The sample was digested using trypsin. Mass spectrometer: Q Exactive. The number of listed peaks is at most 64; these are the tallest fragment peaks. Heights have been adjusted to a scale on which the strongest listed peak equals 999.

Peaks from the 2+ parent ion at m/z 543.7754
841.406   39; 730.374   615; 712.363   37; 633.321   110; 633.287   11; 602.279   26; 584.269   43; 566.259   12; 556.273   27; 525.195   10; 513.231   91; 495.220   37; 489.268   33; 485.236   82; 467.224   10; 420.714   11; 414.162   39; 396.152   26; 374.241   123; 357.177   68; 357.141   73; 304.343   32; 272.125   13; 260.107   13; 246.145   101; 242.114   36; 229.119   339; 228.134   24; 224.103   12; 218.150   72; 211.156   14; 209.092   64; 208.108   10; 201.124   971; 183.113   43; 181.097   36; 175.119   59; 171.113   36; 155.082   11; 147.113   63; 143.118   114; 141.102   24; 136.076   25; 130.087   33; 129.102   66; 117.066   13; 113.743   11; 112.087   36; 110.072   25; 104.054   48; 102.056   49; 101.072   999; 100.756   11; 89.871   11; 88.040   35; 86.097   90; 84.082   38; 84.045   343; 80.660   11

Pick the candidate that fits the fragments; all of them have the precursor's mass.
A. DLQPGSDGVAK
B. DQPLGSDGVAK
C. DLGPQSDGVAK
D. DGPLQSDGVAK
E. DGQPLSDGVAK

DLQPGSDGVAK, choice A.

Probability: 99%
Peak identities: 84.05 immonium Q-NH3, 84.08 immonium K-NH3, 86.10 immonium L/I, 88.04 a1, 101.07 immonium Q, 129.10 y1-H2O, 130.09 y1-NH3, 143.12 int(VA-CO), 147.11 y1, 155.08 int(PG), 171.11 int(VA), 201.12 a2, 218.15 y2, 224.10 int(PGS-H2O), 228.13 int(GVA), 229.12 b2, 242.11 int(PGS), 272.13 int(DGV), 357.14 int(PGSD), 357.18 b3, 374.24 y4, 414.16 int(PGSDG), 420.71 y9-H2O++, 489.27 y5, 513.23 int(PGSDGV), 633.32 y7, 712.36 y8-H2O, 730.37 y8, 841.41 y9-NH3